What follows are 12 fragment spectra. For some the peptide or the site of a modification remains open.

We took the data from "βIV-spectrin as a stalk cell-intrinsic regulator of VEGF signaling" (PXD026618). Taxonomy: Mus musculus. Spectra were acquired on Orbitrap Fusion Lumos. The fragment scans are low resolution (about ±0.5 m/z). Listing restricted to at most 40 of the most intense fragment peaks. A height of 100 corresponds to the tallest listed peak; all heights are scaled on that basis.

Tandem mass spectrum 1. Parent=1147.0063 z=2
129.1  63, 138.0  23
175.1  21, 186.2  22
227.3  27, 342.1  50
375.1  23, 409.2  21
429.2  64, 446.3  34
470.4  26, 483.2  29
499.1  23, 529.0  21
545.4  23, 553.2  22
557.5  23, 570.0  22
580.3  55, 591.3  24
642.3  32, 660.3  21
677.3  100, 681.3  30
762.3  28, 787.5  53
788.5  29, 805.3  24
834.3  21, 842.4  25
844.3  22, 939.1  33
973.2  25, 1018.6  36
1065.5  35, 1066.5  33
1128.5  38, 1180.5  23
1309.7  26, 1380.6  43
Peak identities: nothing assigned
First choice: no peptide assigned
Measured neutral mass: 2291.998 Da

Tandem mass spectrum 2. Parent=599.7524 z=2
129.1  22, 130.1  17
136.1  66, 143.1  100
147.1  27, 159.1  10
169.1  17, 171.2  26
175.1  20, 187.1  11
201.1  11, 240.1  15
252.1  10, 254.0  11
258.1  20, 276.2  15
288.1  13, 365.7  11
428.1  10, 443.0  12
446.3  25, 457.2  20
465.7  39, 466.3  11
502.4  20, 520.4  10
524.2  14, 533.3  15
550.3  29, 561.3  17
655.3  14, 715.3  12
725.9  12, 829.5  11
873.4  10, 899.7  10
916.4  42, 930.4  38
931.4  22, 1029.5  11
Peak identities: y1+ at 147.1; y2+ at 276.2; y3+ at 446.3; y4+ at 561.3; b1+ at 171.2; y1-H2O+ at 129.1; y2-H2O+ at 258.1; y8-H3PO4+ at 873.4; y9-H3PO4+ at 930.4; y9-H3PO4++ at 465.7; b7-H3PO4+ at 655.3; a1+ at 143.1; y9-H3PO4+ M+1 at 931.4
First choice: (+42.01)-KGAGDS(+79.97)DK(+42.01)EK
Est. probability: 95%
Alternative assignments: K(+42.01)GAGDS(+79.97)DK(+42.01)EK (confidence 5%)
Too few site-determining ions to place the modification firmly.
Modified residues: acetylation on the N-terminus, phosphorylation on S6 and acetylation on K8; Theoretical neutral mass: 1197.4915 Da; Intensity explained: 45%; Measured neutral mass: 1197.490 Da

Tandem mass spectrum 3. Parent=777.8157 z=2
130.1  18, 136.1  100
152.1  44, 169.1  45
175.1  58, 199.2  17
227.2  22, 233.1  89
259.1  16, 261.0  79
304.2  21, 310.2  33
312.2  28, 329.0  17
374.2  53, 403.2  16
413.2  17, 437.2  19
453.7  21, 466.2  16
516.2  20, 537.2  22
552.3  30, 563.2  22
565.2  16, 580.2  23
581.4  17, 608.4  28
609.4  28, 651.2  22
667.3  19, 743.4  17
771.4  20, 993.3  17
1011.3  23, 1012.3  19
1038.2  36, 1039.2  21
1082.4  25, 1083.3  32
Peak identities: nothing assigned
First choice: none found
Measured neutral mass: 1553.617 Da

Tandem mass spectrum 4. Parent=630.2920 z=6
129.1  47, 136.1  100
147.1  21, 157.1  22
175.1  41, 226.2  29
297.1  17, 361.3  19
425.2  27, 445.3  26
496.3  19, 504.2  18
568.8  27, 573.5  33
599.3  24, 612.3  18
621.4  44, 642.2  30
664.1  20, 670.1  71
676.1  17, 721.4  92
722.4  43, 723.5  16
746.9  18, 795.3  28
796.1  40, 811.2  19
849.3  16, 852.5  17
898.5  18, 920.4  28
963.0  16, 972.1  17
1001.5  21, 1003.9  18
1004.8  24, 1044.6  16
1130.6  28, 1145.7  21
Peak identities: nothing assigned
First choice: no confident match
Measured neutral mass: 3775.708 Da

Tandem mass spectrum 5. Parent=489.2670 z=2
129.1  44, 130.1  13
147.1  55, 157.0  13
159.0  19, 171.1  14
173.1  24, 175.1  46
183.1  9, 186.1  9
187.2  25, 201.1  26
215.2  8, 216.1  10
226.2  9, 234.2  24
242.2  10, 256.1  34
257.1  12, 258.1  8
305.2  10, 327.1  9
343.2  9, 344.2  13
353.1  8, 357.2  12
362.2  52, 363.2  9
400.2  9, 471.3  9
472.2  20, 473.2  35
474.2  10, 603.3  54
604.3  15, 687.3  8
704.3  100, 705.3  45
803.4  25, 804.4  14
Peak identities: nothing assigned
First choice: unassigned
Measured neutral mass: 976.519 Da

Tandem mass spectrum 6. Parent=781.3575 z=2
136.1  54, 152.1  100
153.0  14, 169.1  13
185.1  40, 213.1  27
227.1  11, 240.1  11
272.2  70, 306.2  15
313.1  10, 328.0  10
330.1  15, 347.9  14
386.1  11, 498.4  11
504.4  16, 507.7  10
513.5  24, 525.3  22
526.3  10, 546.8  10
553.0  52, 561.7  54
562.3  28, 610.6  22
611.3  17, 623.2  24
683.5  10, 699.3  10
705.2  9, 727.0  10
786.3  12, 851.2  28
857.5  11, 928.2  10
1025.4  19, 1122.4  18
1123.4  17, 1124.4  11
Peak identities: nothing assigned
First choice: unknown
Measured neutral mass: 1560.700 Da

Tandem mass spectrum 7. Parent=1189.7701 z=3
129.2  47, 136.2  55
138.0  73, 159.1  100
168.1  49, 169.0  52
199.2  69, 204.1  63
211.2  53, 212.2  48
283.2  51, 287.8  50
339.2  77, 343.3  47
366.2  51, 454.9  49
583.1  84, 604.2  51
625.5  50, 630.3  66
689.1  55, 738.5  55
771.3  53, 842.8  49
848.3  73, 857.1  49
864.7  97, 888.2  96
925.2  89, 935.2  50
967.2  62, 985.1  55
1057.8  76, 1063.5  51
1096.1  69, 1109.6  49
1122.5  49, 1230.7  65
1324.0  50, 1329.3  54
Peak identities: nothing assigned
First choice: no confident match
Measured neutral mass: 3566.288 Da

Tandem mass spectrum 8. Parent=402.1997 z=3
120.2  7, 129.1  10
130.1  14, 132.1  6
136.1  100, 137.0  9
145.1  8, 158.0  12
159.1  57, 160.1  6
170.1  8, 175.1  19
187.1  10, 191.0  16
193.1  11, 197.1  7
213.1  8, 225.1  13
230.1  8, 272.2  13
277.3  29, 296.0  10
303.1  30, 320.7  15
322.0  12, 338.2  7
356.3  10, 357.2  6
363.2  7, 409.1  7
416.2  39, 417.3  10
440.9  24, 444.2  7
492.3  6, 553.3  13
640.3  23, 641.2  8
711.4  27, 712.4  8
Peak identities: nothing assigned
First choice: no confident match
Measured neutral mass: 1203.577 Da

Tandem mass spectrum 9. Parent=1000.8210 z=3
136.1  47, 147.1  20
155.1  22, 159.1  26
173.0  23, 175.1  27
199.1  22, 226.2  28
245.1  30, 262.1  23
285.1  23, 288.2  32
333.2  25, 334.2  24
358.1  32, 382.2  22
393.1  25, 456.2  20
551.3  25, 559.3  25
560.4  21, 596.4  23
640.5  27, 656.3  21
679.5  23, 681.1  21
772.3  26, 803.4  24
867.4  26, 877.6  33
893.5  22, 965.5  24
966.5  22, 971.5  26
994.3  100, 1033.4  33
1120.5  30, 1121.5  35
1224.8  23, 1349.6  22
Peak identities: nothing assigned
First choice: no peptide assigned
Measured neutral mass: 2999.441 Da

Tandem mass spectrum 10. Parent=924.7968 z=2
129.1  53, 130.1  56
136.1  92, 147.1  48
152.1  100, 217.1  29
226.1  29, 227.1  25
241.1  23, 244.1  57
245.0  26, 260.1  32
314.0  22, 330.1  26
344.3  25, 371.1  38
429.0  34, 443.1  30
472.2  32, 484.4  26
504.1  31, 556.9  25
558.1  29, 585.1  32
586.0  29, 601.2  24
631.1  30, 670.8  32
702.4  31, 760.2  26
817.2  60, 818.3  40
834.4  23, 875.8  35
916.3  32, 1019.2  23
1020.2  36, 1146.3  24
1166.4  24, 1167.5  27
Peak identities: nothing assigned
First choice: no confident match
Measured neutral mass: 1847.579 Da

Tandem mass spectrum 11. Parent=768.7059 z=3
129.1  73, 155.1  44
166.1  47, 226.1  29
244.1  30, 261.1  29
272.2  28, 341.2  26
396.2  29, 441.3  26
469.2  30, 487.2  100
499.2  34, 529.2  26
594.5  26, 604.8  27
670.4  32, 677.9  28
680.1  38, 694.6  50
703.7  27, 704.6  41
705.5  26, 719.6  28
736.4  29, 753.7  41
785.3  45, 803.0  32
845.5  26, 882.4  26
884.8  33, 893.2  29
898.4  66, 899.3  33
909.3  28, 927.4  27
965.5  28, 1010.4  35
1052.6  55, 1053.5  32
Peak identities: nothing assigned
First choice: no confident match
Measured neutral mass: 2303.096 Da

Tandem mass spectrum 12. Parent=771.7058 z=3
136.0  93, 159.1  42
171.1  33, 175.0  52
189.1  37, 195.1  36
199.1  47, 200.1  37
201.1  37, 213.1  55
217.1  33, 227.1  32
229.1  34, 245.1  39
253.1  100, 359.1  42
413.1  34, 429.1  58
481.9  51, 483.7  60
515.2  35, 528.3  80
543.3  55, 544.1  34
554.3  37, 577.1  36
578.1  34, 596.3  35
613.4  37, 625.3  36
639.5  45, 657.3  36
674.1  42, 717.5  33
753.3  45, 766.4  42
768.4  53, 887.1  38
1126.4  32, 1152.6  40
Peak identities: nothing assigned
First choice: none found
Measured neutral mass: 2312.096 Da